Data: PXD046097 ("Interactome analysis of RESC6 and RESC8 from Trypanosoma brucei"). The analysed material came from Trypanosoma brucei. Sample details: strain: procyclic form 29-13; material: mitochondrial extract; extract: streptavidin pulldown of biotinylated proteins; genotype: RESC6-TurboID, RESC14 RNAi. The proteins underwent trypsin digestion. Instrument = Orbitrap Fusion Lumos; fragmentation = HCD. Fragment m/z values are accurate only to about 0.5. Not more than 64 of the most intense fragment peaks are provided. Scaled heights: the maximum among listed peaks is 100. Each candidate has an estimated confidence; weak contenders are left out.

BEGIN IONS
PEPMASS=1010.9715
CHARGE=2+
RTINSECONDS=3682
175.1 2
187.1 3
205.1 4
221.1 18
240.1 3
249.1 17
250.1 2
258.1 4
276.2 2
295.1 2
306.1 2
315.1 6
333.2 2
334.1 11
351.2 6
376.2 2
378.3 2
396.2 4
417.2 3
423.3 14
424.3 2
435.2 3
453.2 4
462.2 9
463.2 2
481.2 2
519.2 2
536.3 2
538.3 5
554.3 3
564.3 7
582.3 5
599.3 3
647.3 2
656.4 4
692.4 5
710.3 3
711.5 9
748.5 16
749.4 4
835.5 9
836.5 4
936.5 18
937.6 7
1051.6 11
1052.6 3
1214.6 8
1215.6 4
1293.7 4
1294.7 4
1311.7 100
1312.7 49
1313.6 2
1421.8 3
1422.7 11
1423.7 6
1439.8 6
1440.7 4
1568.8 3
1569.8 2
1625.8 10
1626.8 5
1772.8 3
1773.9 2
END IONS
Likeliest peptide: TFFGEQPYDTSPIDFTR
Certainty: 99%
Also possible: none found
PTMs: none | Monoisotopic mass: 2019.9214 Da | Intensity explained: 85% | Protein: Acetyl-CoA carboxylase, putative (Tb08.10K10.720, Q57YR7) | Protein positions: 386-402 | Species: Trypanosoma brucei | Measured neutral mass: 2019.928 Da | Order not fixed by the main ion series: T1-F2, P12-I13
Peaks accounted for:
y11 1311.7
y11 isotope 1312.7
a2 221.1
y8 936.5
b2 249.1
y6 748.5
y3 423.3
y9 1051.6
y12-NH3 1422.7
y14 1625.8
y12-H2O++ 711.5
y7 835.5
y10 1214.6
y8 isotope 937.6
b5-H2O 564.3
y12-NH3 isotope 1423.7
y12 1439.8
y14 isotope 1626.8
b5 582.3
b6-H2O 692.4
y4 538.3
b3 396.2
y6 isotope 749.4
y11-H2O 1293.7
y11++ 656.4
b4 453.2
y10 isotope 1215.6
y7 isotope 836.5
y12 isotope 1440.7
y2-H2O 258.1
y9 isotope 1052.6
y13 1568.8
b6 710.3
b4-H2O 435.2
y12-H2O 1421.8
y15 1772.8
a5 554.3
y1 175.1
b3-H2O 378.3
y13 isotope 1569.8
y2 276.2
y3 isotope 424.3
y15 isotope 1773.9